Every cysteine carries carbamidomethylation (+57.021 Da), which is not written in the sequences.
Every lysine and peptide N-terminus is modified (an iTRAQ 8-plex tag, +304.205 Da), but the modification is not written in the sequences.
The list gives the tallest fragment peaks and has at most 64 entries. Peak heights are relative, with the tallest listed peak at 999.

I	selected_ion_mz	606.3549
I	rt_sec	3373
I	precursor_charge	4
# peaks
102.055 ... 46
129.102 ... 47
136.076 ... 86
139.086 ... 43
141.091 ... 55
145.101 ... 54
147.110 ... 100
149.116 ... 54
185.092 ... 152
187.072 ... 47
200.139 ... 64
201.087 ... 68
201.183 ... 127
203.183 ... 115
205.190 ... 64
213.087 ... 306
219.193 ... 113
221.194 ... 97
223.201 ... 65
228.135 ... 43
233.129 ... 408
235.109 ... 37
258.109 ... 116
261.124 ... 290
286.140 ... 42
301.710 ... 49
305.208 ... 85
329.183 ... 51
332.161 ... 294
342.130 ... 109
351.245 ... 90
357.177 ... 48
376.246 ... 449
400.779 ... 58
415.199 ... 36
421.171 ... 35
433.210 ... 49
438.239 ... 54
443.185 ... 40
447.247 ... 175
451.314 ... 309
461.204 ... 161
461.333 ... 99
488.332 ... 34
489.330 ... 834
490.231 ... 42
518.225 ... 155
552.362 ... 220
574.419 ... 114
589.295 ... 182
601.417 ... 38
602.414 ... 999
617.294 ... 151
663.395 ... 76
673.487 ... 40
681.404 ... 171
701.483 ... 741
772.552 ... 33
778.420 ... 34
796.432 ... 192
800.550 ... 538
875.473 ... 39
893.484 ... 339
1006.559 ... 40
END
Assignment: ALIVVPYAEGVIPDETK - 0.99
Mods: only the fixed ones
Elemental formula: C98[13C]14H184N24[15N]2O32
Error: -3.1 ppm
Bond coverage: 11 of 16
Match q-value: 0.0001
Protein's organism: Capra hircus
Order not fixed by the main ion series: P6-V11
Explained peaks:
102.055: E immonium
136.076: Y immonium
185.092: internal PD-CO
187.072: internal EG
201.087: internal AE
213.087: internal PD
233.129: internal PY-CO
258.109: internal AEG
261.124: internal PY
286.140: internal EGV
305.208: tag ion
332.161: internal PYA
342.130: internal PDE
357.177: internal AEGV
376.246: b1
421.171: internal YAEG
438.239: y5-H2O 2+
447.247: y5 2+
451.314: y1
461.333: a2
489.330: b2
518.225: internal PYAEG
552.362: y2
574.419: a3
602.414: b3
663.395: y3-H2O
673.487: a4
681.404: y3
701.483: b4
772.552: a5
778.420: y4-H2O
796.432: y4
800.550: b5
875.473: y5-H2O
893.484: y5
1006.559: y6

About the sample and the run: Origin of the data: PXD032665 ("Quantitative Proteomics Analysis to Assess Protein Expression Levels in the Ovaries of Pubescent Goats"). Sample from Capra hircus. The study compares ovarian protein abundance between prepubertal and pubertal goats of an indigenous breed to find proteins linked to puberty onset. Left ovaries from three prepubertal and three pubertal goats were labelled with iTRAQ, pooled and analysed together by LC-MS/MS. The sample: strain: Anhui white goat; material: ovary; itraq mix: prepubertal and pubertal ovaries. Enzymatic digestion was performed using trypsin. The experiment used Q Exactive HF as its mass spectrometer.